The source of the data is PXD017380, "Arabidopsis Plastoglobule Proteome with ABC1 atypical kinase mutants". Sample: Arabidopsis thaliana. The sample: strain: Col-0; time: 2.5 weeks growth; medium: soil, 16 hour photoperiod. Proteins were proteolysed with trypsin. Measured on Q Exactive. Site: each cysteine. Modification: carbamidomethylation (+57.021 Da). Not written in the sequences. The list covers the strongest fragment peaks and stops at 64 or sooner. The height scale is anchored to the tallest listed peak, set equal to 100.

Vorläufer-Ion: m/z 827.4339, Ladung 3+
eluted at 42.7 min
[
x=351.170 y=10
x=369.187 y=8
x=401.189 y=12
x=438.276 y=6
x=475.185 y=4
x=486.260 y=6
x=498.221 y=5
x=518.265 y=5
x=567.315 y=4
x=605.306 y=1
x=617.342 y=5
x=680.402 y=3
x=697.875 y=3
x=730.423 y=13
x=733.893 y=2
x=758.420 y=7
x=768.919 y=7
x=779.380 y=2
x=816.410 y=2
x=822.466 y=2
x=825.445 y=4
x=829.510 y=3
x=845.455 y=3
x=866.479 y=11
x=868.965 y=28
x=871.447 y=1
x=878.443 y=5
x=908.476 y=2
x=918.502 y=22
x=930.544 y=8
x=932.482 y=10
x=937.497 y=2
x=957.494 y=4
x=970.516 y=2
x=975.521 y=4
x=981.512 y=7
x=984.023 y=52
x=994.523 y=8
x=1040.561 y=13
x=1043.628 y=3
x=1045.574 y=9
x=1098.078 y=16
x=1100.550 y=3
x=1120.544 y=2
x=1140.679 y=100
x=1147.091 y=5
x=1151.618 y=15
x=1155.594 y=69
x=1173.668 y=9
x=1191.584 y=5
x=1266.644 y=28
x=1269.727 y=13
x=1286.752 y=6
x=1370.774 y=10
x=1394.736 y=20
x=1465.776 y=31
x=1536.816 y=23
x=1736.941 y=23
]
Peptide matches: {"GIDDIMVSLAAKDGIDWLEYKK": "confident"}
PTMs: none; Chemical formula: C112H178N26O35S; Theoretical neutral mass: 2479.2669 Da; Error: +5.2 ppm; Bonds covered: 17 of 21; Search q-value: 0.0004; Residues whose order the peaks leave open: G1-I2, G14-I15, Y20-K22
Fragment matches:
ion	m/z
y3 +YKK	438.276
y4 +E	567.315
y5 +L	680.402
y6 +W	866.479
y7 +D	981.512
y9 +GI	1151.618
y10 +D	1266.644
y11 +K	1394.736
y11(2+)	697.875
y12 +A	1465.776
y13 +A	1536.816
y13(2+)	768.919
y14(2+) +L	825.445
y15 +S	1736.941
y15(2+)	868.965
y16(2+) +V	918.502
y17(2+) +M	984.023
y18(2+) +I	1040.561
y19(2+) +D	1098.078
y20(2+) +D	1155.594
b18(2+)	957.494
y17-NH3(2+)	975.521
y20-NH3(2+)	1147.091
int. DDIM	475.185
Probably co-isolated: IITHPNFNGNTLDNDIMLIKLSSPATLNSR (4+, m/z 828.19): y7 758.420, y8 845.455, y9 932.482, b8 937.497, y10 1045.574, y11 1173.668, y12 1286.752